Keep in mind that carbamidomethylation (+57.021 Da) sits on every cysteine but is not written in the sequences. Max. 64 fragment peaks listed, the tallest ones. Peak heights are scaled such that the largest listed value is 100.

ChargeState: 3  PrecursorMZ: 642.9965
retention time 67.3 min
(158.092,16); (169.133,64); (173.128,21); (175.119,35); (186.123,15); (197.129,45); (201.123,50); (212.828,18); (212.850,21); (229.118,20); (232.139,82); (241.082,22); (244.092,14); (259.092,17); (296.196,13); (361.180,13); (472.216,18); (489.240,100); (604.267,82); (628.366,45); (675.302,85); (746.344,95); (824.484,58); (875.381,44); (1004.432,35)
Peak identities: 175.119 is y1 +R; 232.139 is y2 +G; 361.180 is y3 +E; 489.240 is y4 +Q; 604.267 is y5 +D; 675.302 is y6 +A; 746.344 is y7 +A; 875.381 is y8 +E; 1004.432 is y9 +E; 186.123 is b2 +GK; 628.366 is b6; 824.484 is b8 +PV; 158.092 is y1-NH3; 472.216 is y4-NH3; 169.133 is int PV-CO; 173.128 is int LS-CO; 197.129 is int PV; 201.123 is int LS; 229.118 is int VE; 241.082 is int EE-H2O; 244.092 is int DQ; 259.092 is int EE; 296.196 is int PVV
ID: GKLSLEPVVEEAADQEGR
Estimated probability: 99%
Could also be: nothing close
Molecular formula: C81H135N23O31
Theoretical neutral mass: 1925.9694 Da
Error: -0.9 ppm
Share of listed intensity explained: 96%
Backbone bonds with an ion: 12 of 17
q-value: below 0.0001
Order not fixed by the main ion series: G1-K2, L3-E6, P7-V8

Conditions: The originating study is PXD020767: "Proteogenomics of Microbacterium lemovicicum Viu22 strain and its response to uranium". Origin (species): Microbacterium sp. LEw-1055. Recorded for this sample: strain: Viu22. The protease used was trypsin. Spectrometer: Q Exactive HF.